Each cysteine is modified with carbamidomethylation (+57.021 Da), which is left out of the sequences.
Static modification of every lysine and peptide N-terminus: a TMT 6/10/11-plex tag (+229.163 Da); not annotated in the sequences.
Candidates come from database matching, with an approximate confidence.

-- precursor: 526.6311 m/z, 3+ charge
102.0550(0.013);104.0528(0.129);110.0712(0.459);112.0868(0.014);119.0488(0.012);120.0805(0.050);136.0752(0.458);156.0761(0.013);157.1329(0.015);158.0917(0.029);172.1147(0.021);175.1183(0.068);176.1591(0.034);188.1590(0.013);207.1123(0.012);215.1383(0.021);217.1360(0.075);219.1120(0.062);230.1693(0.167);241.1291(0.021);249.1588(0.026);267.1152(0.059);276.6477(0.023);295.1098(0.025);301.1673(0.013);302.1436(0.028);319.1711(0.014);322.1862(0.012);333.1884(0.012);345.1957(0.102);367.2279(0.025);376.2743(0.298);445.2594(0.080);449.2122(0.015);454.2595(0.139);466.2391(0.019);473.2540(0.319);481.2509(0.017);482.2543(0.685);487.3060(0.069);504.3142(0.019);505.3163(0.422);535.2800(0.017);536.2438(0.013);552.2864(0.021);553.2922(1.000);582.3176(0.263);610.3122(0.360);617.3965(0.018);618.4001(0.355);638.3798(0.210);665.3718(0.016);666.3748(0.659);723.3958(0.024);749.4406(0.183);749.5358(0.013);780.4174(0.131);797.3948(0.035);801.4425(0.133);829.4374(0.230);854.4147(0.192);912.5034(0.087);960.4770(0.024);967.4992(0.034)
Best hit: DHALYMLEK
Estimated probability: 0.99
Modifications: only the fixed ones | Calculated mass: 1576.8689 Da | Precursor mass error: +1.6 ppm | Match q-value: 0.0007 | From protein: Uncharacterized protein (NEMVEDRAFT_v1g231999, A7RM76) | Observed mass: 1576.871 Da | Order not shown by the fragments: none
Fragment assignments:
* 553.2922 = b3
* 482.2543 = b2
* 666.3748 = b4
* 110.0712 = imm H
* 136.0752 = imm Y
* 505.3163 = y2
* 618.4001 = y3
* 376.2743 = y1
* 829.4374 = b5
* 638.3798 = a4
* 749.4406 = y4
* 230.1693 = whole tag
* 454.2595 = a2
* 801.4425 = a5
* 104.0528 = imm M
* 345.1957 = b1
* 912.5034 = y5
* 487.3060 = y2-H2O
* 267.1152 = internal YM-CO
* 295.1098 = internal YM
* 960.4770 = b6
* 535.2800 = b3-H2O
* 102.0550 = imm E
* 322.1862 = internal HAL

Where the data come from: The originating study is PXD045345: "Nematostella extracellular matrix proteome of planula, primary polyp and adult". Origin (species): Nematostella vectensis. Sample details: material: decellularized mesoglea (extracellular matrix). The protease used was trypsin. Run on Q Exactive.